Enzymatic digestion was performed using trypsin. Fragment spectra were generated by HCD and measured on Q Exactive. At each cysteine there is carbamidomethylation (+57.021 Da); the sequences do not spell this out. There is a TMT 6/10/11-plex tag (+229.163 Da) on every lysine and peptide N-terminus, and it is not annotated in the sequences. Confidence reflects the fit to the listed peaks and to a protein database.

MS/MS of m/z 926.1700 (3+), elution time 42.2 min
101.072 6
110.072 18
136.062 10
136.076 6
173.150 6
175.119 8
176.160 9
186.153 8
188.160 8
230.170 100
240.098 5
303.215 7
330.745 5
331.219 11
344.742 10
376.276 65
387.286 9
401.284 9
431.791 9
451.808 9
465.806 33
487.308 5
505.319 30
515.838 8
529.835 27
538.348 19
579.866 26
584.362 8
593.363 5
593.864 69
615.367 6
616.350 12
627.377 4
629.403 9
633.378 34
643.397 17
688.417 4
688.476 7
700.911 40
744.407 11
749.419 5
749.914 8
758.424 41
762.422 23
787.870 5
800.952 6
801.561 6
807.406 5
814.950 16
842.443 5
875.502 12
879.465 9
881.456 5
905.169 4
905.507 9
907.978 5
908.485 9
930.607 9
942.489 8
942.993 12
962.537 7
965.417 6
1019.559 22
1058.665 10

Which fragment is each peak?
y(1)+ at 376.28 | y(2)+ at 505.32 | y(3)+ at 633.38 | y(4)+ at 762.42 | y(5)+ at 875.50 | y(6)+ at 962.54 | y(7)+ at 1019.56 | b(1)+ at 331.22 | b(2)+ at 688.48 | b(2)++ at 344.74 | b(3)+ at 801.56 | b(3)++ at 401.28 | b(4)+ at 930.61 | b(4)++ at 465.81 | b(5)+ at 1058.67 | b(5)++ at 529.84 | b(6)++ at 593.86 | b(7)++ at 643.40 | b(8)++ at 700.91 | b(9)++ at 758.42 | y(2)-H2O+ at 487.31 | y(3)-H2O+ at 615.37 | y(3)-NH3+ at 616.35 | y(4)-H2O+ at 744.41 | b(9)-H2O++ at 749.42 | b(9)-NH3++ at 749.91 | imm. Q at 101.07 | whole tag at 230.17

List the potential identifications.
1) TKLEQQVDDLEGSLEQEK: strong, 90%

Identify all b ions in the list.
b1, b2, b3, b4, b5, b6, b7, b8 and b9.